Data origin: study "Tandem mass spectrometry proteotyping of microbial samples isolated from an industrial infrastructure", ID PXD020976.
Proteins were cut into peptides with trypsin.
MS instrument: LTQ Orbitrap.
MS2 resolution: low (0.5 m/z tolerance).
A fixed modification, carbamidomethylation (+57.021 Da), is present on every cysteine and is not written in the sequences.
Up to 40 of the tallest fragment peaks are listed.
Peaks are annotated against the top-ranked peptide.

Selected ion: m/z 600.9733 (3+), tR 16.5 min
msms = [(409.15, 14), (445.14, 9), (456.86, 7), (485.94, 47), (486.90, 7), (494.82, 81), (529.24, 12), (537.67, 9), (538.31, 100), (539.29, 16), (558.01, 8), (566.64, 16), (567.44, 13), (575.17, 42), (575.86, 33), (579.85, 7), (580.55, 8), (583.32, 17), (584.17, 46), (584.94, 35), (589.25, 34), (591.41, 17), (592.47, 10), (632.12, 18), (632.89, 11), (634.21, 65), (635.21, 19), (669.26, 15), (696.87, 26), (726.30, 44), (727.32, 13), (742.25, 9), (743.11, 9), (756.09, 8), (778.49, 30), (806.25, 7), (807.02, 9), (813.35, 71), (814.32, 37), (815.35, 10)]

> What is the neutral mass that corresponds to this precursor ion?
Neutral mass = 3 × (m/z − 1.00728) = 1799.898 Da.

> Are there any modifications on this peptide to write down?
Modifications to report: none.

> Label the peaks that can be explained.
409.15 [y3]; 669.26 [y5]; 726.30 [y6]; 813.35 [y7]; 456.86 [y8++]; 584.17 [y11++]; 445.14 [b10++]; 494.82 [b11++]; 696.87 [b15++]; 778.49 [b16++]; 485.94 [b11-H2O++]; 529.24 [b12-H2O++]; 558.01 [b13-H2O++]; 538.31 [y4 or b12++]; 634.21 [y12++ or b7]; 727.32 [y6 M+1]; 814.32 [y7 M+1]

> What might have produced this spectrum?
  GHLAVGVPGTVSGMEYAR [0.99]

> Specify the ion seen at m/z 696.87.
The identity of the m/z 696.87 peak is b15++: the first 15 residues (GHLAVGVPGTVSGME), charge 2+.

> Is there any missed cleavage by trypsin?
None.